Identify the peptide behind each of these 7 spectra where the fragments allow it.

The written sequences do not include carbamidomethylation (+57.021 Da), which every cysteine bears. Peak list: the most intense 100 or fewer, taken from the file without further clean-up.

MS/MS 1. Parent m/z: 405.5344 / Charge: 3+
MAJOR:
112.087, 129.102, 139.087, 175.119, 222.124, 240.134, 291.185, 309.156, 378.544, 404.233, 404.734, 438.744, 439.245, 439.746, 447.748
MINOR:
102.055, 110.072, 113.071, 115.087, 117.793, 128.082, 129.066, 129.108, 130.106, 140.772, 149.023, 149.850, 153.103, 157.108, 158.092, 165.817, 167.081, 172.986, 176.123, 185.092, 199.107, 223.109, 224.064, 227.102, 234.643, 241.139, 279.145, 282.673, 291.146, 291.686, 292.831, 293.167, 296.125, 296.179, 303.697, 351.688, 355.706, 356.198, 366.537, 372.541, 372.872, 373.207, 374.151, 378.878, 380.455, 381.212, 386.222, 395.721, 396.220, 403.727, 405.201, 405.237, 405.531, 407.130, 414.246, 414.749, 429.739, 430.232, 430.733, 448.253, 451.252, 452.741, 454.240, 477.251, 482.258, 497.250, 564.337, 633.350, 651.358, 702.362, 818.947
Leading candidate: unknown

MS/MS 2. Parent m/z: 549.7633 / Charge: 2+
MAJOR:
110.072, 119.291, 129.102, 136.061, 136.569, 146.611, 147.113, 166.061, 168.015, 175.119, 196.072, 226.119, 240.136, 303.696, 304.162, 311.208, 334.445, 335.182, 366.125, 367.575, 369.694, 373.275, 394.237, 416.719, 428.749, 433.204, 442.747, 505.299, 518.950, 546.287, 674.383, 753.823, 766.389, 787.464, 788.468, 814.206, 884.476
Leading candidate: GSS(ph)LKIEER
Confidence: good
Other possibilities: GS(ph)SLKIEER [speculative]
Positional isomers that this scan does not fully resolve.
Theoretical neutral mass: 1097.5118 Da | Matched intensity: 37%
Fragment matches under the best match: 175.119 (y1), 304.162 (y2), 433.204 (y3), 546.287 (y4), 674.383 (y5), 787.464 (y6), 394.237 (y6^2+), 428.749 (y7-H3PO4^2+), 788.468 (y6 M+1)

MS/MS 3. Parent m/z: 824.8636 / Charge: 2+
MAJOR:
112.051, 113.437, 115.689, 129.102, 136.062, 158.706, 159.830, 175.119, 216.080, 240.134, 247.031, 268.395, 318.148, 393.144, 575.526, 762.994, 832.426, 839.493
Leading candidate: unassigned

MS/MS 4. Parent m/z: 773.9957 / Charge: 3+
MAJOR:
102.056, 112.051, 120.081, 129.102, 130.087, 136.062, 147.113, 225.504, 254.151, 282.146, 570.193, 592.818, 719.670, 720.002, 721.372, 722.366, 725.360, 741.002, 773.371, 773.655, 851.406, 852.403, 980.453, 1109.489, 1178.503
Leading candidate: unassigned

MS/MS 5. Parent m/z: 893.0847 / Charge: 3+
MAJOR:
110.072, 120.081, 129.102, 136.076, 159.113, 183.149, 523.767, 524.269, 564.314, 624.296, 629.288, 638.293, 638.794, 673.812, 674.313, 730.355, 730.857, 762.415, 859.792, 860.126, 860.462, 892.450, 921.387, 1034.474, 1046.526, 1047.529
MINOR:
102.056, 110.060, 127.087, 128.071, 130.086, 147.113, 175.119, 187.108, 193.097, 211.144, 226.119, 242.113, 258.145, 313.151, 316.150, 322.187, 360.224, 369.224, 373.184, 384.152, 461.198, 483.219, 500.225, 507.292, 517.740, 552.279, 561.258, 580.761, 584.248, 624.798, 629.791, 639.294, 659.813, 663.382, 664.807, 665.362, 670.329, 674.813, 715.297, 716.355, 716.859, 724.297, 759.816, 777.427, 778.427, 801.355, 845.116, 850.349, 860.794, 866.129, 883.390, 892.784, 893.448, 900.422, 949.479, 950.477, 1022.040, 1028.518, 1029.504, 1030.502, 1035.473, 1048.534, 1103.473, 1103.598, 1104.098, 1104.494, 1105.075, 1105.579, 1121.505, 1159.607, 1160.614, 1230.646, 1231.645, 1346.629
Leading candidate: unassigned

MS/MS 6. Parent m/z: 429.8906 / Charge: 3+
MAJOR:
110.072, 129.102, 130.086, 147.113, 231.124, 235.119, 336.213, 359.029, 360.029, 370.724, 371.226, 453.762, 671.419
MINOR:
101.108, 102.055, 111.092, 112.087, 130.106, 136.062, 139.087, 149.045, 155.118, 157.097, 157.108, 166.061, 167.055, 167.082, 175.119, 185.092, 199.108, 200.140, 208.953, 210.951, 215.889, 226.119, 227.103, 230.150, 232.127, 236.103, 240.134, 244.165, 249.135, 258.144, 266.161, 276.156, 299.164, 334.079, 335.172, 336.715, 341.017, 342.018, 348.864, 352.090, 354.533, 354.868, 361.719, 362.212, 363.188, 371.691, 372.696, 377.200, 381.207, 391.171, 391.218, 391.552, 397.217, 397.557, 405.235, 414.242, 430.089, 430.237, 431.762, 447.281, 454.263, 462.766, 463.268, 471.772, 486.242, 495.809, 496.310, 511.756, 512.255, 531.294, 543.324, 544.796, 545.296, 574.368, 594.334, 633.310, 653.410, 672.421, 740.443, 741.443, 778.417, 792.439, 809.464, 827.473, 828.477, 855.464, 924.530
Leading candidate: KHPSS(ph)PARVTK
Confidence: good
Theoretical neutral mass: 1286.6496 Da | Matched intensity: 49%
Fragment matches: 147.113 (y1), 574.368 (y5), 671.419 (y6), 336.213 (y6^2+), 511.756 (y9^2+), 266.161 (b2), 129.102 (y1-H2O), 130.086 (y1-NH3), 230.150 (y2-H2O), 653.410 (y6-H2O), 740.443 (y7-H3PO4), 370.724 (y7-H3PO4^2+), 827.473 (y8-H3PO4), 414.242 (y8-H3PO4^2+), 924.530 (y9-H3PO4), 462.766 (y9-H3PO4^2+), 531.294 (y10-H3PO4^2+), 249.135 (b2-NH3), 471.772 (b9-H3PO4^2+), 101.108 (a1), 334.079 (internal PSS(ph)-H2O), 352.090 (internal PSS(ph)), 110.072 (Imm-H), 112.087 (Imm-R-NH3), 130.106 (y1-H2O M+1), 336.715 (y6^2+ M+1), 371.226 (y7-H3PO4^2+ M+1), 463.268 (y9-H3PO4^2+ M+1), 512.255 (y9^2+ M+1), 672.421 (y6 M+1), 741.443 (y7-H3PO4 M+1), 828.477 (y8-H3PO4 M+1)

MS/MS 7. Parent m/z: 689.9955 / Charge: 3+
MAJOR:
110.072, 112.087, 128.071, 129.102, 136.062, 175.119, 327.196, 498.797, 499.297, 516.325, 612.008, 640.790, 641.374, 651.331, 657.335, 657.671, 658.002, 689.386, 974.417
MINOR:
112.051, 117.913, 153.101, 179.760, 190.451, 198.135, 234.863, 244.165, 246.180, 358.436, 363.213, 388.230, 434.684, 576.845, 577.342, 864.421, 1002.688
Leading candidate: unknown

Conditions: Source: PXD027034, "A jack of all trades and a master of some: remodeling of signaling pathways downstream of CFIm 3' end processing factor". The sample comes from Homo sapiens. Note that the instrument was Q Exactive HF.